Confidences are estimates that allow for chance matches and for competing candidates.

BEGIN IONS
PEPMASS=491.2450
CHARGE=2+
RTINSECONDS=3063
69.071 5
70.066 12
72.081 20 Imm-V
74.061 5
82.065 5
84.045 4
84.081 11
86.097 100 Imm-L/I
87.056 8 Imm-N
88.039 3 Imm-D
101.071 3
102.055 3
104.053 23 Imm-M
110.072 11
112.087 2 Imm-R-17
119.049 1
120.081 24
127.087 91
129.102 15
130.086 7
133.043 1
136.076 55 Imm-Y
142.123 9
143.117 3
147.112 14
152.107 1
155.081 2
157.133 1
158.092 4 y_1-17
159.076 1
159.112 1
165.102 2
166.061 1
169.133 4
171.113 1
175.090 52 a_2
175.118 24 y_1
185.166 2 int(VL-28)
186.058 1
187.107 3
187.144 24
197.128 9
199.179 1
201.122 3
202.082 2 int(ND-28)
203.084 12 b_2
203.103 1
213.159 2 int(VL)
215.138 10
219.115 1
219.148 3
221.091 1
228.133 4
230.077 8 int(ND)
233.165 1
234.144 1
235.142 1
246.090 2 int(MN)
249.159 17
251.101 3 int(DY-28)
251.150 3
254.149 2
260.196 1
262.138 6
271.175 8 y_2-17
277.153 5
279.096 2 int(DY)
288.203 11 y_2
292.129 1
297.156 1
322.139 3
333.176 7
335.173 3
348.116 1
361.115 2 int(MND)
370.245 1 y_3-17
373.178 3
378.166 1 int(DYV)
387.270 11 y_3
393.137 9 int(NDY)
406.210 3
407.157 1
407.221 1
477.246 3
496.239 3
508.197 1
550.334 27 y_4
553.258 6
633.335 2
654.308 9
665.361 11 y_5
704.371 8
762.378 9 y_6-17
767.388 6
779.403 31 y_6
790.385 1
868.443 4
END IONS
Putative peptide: AMNDYVLR [near certain]
Molecular formula: C42H68N12O13S; Monoisotopic mass: 980.4750 Da; Precursor mass error: +0.5 ppm; Matched intensity: 52%; Bonds covered: 6 of 7; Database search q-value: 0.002; Precursor neutral mass: 980.475 Da; Order not fixed by the main ion series: A1-M2

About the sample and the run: Sample conditions: organism: human gut metagenome; material: feces. The proteins were cleaved with trypsin. Instrument: Q Exactive HF.